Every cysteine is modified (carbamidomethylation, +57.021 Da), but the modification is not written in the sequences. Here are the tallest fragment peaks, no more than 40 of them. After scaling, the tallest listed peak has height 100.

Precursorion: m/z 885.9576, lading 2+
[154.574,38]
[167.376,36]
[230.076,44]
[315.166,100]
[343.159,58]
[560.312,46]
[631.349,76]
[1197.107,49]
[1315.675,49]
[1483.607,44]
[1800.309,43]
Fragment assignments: 560.312 y5; 631.349 y6 +A; 1315.675 y12; 230.076 b3 +GGD; 343.159 b4 +I; 315.166 a4
Matches:
1) GGDIINNQQTVAGNNKK | high, 90%
PTMs: none
Calculated monoisotopic mass: 1769.9020 Da
Error: -0.8 ppm
Share of listed intensity explained: 64%
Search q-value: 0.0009

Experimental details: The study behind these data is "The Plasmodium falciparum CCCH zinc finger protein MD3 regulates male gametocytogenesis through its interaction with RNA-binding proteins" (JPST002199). Recorded for this sample: organism: Plasmodium falciparum. The digesting enzyme was trypsin. Dissociation method: HCD.